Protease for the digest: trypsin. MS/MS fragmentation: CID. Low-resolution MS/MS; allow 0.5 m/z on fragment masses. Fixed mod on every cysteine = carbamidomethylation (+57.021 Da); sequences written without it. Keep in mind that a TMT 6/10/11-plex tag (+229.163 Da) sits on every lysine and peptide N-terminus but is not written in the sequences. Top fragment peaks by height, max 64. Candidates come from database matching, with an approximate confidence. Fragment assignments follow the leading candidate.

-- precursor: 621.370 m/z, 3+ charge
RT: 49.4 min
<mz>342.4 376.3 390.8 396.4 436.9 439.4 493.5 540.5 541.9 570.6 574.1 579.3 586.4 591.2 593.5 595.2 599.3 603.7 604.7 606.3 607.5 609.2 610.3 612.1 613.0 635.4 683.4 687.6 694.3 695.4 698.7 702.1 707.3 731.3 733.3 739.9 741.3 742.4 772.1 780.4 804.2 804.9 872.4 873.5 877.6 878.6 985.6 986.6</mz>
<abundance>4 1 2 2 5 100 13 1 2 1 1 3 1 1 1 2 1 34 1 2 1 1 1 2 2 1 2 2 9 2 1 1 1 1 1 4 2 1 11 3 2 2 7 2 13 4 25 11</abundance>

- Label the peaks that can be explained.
  y4++	342.4
y5	780.4
y5++	390.8
y6	877.6
y6++	439.4
b8	872.4
b8++	436.9
b9	985.6
b9++	493.5
b10++	541.9
b8 isotope	873.5
y6 isotope	878.6
b9 isotope	986.6

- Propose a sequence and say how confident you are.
  1. SGPVMGGGLPPPPIK (confidence 99%)